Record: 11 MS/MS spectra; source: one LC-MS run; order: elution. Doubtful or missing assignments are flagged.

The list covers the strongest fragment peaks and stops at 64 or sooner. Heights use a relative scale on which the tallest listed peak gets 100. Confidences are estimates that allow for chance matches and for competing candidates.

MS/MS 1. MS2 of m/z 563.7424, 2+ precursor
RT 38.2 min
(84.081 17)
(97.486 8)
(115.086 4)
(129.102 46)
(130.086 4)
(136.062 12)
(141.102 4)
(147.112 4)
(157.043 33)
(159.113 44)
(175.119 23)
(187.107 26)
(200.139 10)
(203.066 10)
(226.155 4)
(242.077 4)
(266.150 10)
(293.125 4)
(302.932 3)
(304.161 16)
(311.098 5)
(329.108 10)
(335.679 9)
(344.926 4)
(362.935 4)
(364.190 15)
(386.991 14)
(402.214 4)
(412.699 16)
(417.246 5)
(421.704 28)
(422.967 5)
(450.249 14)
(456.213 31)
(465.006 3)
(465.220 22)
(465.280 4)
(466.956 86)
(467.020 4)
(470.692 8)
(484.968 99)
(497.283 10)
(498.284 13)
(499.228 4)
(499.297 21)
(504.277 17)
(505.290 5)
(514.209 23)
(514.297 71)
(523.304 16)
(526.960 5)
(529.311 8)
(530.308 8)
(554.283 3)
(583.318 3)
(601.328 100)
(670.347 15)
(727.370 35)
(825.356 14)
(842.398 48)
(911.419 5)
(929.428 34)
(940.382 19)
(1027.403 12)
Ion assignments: 175.119: y1, 304.161: y2, 514.297: y4, 601.328: y5, 583.318: y5-H2O, 670.347: y6-H2O, 335.679: y6-H2O²⁺
Top candidate: S(+79.97)PSSSSLPER, 30%; or SPSSS(+79.97)SLPER, 20%; or SPSSS(+79.97)SPLER, 10%; or SPS(+79.97)SSSLPER, 5%; or anything else, 35%

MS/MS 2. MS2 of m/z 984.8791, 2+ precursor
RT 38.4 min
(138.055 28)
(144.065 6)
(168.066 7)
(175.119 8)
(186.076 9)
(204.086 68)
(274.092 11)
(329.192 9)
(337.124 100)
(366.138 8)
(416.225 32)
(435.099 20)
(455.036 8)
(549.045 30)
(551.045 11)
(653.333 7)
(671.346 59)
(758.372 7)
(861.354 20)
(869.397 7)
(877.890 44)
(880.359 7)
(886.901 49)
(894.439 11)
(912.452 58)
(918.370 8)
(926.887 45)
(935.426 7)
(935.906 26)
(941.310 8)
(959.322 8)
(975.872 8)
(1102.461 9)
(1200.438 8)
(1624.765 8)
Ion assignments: 175.119: y1, 416.225: y4, 671.346: y7, 758.372: y8, 912.452: y10, 653.333: y7-H2O, 894.439: y10-H2O, 959.322: b9-H3PO4, 1200.438: b12-H3PO4, 975.872: precursor-H2O²⁺
Top candidate: S(+79.97)GDRSGYSS(+79.97)PGSPGTPGSR, 25%; or SGDRSGYS(+79.97)S(+79.97)PGSPGTPGSR, 25%; or SGDRS(+79.97)GYSS(+79.97)PGSPGTPGSR, 20%; or SGDRSGY(+79.97)SS(+79.97)PGSPGTPGSR, 10%; or anything else, 20%
Same sequence; the site is what is uncertain.

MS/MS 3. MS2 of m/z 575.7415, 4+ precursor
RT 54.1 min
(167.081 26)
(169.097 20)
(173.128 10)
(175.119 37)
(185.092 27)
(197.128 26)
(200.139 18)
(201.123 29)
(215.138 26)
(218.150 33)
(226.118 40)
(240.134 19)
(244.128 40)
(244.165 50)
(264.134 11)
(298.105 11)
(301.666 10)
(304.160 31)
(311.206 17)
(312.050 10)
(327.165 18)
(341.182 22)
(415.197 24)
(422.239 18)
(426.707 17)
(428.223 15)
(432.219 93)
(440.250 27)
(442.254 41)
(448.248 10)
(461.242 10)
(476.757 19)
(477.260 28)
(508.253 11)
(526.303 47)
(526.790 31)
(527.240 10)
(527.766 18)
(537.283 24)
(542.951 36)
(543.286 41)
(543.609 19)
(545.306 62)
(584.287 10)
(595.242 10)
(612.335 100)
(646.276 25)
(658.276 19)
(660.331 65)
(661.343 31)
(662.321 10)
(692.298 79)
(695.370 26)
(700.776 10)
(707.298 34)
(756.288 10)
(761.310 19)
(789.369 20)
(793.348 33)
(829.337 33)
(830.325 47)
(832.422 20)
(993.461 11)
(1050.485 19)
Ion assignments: 175.119: y1, 304.160: y2, 432.219: y3, 545.306: y4, 660.331: y5, 789.369: y6, 646.276: b6, 761.310: b7, 756.288: b13²⁺, 415.197: y3-NH3, 993.461: y17-H3PO4²⁺, 830.325: b8-H3PO4, 707.298: b13-H3PO4²⁺, 829.337: b15-H3PO4²⁺
Top candidate: TDRGTDDS(+79.97)PRDSQEDLQER, 95%
Bonds covered: 8 of 18

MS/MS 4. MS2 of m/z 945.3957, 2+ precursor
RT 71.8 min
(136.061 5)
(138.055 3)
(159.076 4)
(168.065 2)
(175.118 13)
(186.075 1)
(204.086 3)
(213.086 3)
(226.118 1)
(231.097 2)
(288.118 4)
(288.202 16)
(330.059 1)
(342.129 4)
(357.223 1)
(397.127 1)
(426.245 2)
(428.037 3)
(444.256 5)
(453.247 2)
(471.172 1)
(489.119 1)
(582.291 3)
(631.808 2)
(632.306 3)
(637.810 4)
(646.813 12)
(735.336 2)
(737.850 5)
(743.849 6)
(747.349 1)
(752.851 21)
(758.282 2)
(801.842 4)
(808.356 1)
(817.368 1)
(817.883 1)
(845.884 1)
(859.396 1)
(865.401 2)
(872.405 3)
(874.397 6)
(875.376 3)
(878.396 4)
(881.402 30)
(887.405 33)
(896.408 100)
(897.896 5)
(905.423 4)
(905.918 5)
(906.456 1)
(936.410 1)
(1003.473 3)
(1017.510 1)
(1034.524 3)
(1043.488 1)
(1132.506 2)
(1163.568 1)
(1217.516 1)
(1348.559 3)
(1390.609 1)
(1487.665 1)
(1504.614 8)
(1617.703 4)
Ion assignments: 175.118: y1, 288.202: y2, 1003.473: y8, 1132.506: y9, 801.842: y13²⁺, 159.076: b2, 288.118: b3, 758.282: b7, 1348.559: b12, 357.223: y3-H3PO4, 444.256: y4-H3PO4, 453.247: y8-H3PO4²⁺, 1034.524: y9-H3PO4, 1163.568: y10-H3PO4, 582.291: y10-H3PO4²⁺, 646.813: y11-H3PO4²⁺, 752.851: y13-H3PO4²⁺, 817.368: y14-H3PO4²⁺, 845.884: y15-H3PO4²⁺, 1504.614: b14-H3PO4, 1617.703: b15-H3PO4, 896.408: precursor-H3PO4²⁺, 213.086: internal-PD, 342.129: internal-EPD, 471.172: internal-EPDE
Top candidate: TGEPDEEEGTFRSS(+79.97)IR, 90%; or TGEPDEEEGTFRS(+79.97)SIR, 5%
Same sequence; the site is what is uncertain.
Bonds covered: 7 of 15

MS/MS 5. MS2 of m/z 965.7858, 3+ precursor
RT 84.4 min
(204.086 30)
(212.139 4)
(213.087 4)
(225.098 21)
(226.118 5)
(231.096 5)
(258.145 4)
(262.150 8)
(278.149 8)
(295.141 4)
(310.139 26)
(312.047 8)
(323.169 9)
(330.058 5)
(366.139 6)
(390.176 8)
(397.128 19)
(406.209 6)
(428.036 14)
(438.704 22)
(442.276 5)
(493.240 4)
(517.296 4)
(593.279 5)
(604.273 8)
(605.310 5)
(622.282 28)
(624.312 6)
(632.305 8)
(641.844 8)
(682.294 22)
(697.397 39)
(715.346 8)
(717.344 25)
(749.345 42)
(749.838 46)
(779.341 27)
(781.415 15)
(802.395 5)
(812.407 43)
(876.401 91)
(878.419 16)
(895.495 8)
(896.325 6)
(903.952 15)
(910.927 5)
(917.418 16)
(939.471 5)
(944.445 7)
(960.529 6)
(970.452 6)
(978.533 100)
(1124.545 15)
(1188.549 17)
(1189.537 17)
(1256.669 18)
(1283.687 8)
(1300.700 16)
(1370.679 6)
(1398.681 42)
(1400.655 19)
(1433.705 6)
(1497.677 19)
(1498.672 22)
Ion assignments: 682.294: y6, 779.341: y7, 390.176: y7²⁺, 876.401: y8, 438.704: y8²⁺, 1188.549: y11, 1497.677: y14, 749.345: y14²⁺, 442.276: b4, 697.397: b7, 895.495: b9, 1398.681: b13, 715.346: y7-CH4SO, 812.407: y8-CH4SO, 1124.545: y11-CH4SO, 717.344: y14-CH4SO²⁺, 978.533: b10-H3PO4, 1300.700: b13-H3PO4, 1370.679: a13, 213.087: internal-PD, 226.118: internal-PQ, 310.139: internal-PPD, 323.169: internal-PPQ, 622.282: internal-PPDPSQ, 632.305: internal-PPQPPD, 1498.672: y14+i
Top candidate: RATLGPTPTT(+79.97)PPQPPDPSQPPPGPM(+15.99)QH, 90%
Bonds covered: 8 of 26

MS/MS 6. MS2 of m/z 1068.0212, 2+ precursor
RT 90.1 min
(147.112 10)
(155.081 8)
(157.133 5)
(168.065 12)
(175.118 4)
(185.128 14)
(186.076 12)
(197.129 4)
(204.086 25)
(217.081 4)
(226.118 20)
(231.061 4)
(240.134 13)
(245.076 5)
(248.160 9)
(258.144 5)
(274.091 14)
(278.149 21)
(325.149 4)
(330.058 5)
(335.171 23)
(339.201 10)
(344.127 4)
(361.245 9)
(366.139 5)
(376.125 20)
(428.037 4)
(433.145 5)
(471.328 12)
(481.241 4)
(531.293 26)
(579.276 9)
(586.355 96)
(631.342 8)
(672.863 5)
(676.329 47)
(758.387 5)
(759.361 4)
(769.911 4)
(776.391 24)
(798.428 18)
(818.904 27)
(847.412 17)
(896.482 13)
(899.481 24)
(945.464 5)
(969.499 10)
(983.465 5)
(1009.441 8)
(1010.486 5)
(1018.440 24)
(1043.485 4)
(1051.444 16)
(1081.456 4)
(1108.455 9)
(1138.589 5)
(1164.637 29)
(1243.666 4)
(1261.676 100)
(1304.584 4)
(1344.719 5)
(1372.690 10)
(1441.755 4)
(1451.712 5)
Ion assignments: 147.112: y1, 248.160: y2, 361.245: y3, 586.355: y5, 899.481: y8, 1261.676: y12, 631.342: y12²⁺, 818.904: y15²⁺, 847.412: y16²⁺, 945.464: y18²⁺, 1243.666: y12-H2O, 1344.719: y13-H3PO4, 672.863: y13-H3PO4²⁺, 1441.755: y14-H3PO4, 769.911: y15-H3PO4²⁺, 798.428: y16-H3PO4²⁺, 896.482: y18-H3PO4²⁺, 325.149: b4-H2O, 481.241: b6-H2O, 776.391: b9-H3PO4, 1138.589: b13-H3PO4, 1451.712: b16-H3PO4, 155.081: internal-GP, 197.129: internal-PV, 217.081: internal-TD, 226.118: internal-PQ, 339.201: internal-PQL, 376.125: internal-PPT(+79.97), 433.145: internal-GPPT(+79.97), 579.276: internal-PPAPTD
Top candidate: GTSPVGPPT(+79.97)PPPAPTDPQLTK, 99%
Bonds covered: 9 of 20

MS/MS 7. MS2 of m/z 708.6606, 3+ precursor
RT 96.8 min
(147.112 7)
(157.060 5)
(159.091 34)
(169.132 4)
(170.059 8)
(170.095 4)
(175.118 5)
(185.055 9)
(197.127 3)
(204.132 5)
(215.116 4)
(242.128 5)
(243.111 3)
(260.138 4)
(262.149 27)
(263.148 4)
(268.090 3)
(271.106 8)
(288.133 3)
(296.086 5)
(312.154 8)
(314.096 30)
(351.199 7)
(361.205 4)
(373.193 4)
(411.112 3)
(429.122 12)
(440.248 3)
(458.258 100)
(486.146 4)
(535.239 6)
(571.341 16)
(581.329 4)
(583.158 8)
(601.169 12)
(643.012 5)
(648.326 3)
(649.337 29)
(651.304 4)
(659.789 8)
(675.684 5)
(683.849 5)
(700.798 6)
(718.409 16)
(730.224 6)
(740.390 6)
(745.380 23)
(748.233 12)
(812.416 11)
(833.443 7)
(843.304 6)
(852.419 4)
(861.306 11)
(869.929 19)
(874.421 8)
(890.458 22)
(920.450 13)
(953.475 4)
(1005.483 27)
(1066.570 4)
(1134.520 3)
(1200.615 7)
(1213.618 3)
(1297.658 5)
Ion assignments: 175.118: y1, 262.149: y2, 535.239: y5, 648.326: y6, 745.380: y7, 373.193: y7²⁺, 874.421: y8, 1200.615: y11, 1297.658: y12, 649.337: y12²⁺, 288.133: b2, 683.849: y13-H3PO4²⁺, 740.390: y14-H3PO4²⁺, 812.416: y16-H3PO4²⁺, 869.929: y17-H3PO4²⁺, 920.450: y18-H3PO4²⁺, 260.138: a2, 159.091: Imm-W
Top candidate: WTDGSLS(+79.97)PPTKEPLASDSR, 99%
Bonds covered: 9 of 18

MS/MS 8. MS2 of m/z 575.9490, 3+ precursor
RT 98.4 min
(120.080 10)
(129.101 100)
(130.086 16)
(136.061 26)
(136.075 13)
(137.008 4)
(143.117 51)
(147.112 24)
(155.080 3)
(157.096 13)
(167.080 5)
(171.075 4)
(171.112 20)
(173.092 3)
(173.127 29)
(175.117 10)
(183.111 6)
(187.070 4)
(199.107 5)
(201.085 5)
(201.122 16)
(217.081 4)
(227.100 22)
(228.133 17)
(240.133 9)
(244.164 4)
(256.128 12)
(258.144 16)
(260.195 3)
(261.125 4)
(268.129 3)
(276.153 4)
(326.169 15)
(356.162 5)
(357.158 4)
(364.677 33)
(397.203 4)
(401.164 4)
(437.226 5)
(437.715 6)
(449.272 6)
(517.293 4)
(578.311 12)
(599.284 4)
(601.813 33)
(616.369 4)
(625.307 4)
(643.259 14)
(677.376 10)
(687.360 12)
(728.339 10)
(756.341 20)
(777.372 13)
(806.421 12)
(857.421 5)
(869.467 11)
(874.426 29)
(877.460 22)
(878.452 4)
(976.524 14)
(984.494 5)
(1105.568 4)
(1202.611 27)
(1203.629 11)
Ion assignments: 147.112: y1, 449.272: y4, 578.311: y5, 677.376: y6, 806.421: y7, 877.460: y8, 976.524: y9, 1105.568: y10, 1202.611: y11, 601.813: y11²⁺, 171.112: b2, 258.144: b3, 129.101: y1-H2O, 130.086: y1-NH3, 240.133: b3-H2O, 143.117: a2, 326.169: internal-VPE, 397.203: internal-PEVA
Top candidate: GLSS(+79.97)VPEVAEVESSKK, 65%; or GLS(+79.97)SVPEVAEVESSKK, 35%
Same sequence; the site is what is uncertain.

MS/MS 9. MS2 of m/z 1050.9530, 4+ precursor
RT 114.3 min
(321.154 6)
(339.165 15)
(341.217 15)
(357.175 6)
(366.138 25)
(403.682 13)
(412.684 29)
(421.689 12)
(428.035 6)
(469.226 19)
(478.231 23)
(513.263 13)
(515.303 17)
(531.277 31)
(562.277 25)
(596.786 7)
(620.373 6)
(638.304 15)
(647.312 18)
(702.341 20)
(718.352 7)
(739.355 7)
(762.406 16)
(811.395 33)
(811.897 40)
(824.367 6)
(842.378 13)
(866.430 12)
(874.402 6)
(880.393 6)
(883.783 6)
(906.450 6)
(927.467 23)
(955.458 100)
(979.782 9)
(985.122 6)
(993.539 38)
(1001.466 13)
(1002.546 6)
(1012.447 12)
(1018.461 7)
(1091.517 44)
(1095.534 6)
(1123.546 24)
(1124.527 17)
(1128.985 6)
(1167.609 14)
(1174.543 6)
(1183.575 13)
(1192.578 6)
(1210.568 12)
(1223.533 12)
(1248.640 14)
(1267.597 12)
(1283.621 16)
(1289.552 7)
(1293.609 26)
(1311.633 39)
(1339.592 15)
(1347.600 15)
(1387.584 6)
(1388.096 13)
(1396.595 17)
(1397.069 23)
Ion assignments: nothing assigned
Top candidate: unassigned

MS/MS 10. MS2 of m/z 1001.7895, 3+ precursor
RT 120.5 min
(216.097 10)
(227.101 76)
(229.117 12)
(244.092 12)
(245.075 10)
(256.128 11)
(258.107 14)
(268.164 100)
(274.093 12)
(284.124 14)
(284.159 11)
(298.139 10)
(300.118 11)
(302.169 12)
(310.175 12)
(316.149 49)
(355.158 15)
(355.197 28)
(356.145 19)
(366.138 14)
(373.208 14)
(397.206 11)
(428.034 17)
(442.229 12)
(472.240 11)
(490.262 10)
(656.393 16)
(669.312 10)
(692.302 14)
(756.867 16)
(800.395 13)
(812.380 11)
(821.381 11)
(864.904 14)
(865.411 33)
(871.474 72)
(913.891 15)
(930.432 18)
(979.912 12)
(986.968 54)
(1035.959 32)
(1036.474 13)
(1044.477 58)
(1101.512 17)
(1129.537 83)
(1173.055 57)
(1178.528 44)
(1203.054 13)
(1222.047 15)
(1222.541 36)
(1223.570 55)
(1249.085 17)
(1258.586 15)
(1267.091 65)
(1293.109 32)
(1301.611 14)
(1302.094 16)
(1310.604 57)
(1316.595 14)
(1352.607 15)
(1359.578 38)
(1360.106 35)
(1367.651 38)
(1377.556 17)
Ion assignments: 490.262: y4, 871.474: y7, 669.312: y11²⁺, 913.891: y16²⁺, 1035.959: y18²⁺, 1178.528: y21²⁺, 1222.047: y22²⁺, 373.208: b4, 756.867: y14-H3PO4²⁺, 864.904: y16-H3PO4²⁺, 930.432: y17-H3PO4²⁺, 986.968: y18-H3PO4²⁺, 1044.477: y19-H3PO4²⁺, 1129.537: y21-H3PO4²⁺, 1173.055: y22-H3PO4²⁺, 1223.570: y23-H3PO4²⁺, 1267.091: y24-H3PO4²⁺, 1310.604: y25-H3PO4²⁺, 268.164: b3-H2O, 355.197: b4-H2O, 442.229: b5-H2O, 229.117: internal-LD, 244.092: internal-GEG, 284.159: internal-TLS-H2O, 298.139: internal-EVS-H2O, 302.169: internal-TLS, 316.149: internal-EVS, 1222.541: y22²⁺+i
Top candidate: ATLSSTSGLDLMSESGEGEIS(+79.97)PQREVSR, 95%
Bonds covered: 8 of 27

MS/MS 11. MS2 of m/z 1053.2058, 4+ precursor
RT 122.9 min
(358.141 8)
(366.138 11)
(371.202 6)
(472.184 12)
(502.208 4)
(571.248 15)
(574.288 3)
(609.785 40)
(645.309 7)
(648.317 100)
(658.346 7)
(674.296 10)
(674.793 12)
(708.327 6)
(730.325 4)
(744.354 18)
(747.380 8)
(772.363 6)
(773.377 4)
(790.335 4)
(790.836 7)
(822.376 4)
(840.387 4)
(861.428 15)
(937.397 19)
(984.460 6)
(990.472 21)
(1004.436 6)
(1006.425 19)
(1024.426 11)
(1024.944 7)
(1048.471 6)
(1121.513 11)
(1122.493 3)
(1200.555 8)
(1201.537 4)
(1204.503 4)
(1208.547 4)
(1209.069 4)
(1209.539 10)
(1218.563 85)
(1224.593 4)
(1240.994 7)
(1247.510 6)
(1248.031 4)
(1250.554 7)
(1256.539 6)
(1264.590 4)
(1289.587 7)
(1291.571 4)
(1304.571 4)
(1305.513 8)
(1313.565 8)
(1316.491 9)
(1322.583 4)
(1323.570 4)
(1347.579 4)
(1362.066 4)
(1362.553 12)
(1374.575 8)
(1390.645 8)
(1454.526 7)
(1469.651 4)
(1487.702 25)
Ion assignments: 648.317: y6, 747.380: y7, 861.428: y8, 990.472: y9, 1121.513: y10, 1218.563: y11, 609.785: y11²⁺, 1289.587: y12, 645.309: y12²⁺, 1390.645: y13, 1487.702: y14, 744.354: y14²⁺, 708.327: b6, 822.376: b8, 937.397: b9, 1024.426: b10, 1240.994: b22²⁺, 1305.513: b23²⁺, 1362.066: b24²⁺, 1200.555: y11-H2O, 1201.537: y11-NH3, 1006.425: b10-H2O, 1256.539: b23-H3PO4²⁺, 358.141: internal-PME, 472.184: internal-PMEN
Top candidate: SVYSDRGGDSPDSS(+79.97)PEEQKS(+79.97)VIEIPTAPMENVPSTESK, 30%; or SVYSDRGGDSPDS(+79.97)S(+79.97)PEEQKSVIEIPTAPMENVPSTESK, 25%; or SVYSDRGGDS(+79.97)PDSS(+79.97)PEEQKSVIEIPTAPMENVPSTESK, 20%; or SVYSDRGGDSPDS(+79.97)SPEEQKS(+79.97)VIEIPTAPMENVPSTESK, 5%; or anything else, 20%
Same sequence; the site is what is uncertain.

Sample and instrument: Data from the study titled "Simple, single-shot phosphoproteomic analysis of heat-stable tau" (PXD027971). Species in the dataset: Macaca mulatta and Rattus norvegicus. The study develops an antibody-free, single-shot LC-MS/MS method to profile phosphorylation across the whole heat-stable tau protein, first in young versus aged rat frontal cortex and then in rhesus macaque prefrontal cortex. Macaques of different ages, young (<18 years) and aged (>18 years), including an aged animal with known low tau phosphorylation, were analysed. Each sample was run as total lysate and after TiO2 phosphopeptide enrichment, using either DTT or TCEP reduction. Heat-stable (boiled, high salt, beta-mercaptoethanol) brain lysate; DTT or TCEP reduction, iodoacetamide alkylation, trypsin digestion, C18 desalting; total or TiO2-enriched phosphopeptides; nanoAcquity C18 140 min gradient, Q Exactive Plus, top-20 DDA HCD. Recorded for this sample: material: dorsolateral prefrontal cortex; time: 15.5 years of age; age group: young; extract: heat-stable fraction, TiO2 phosphopeptide enrichment. Enzymatic digestion was performed using trypsin.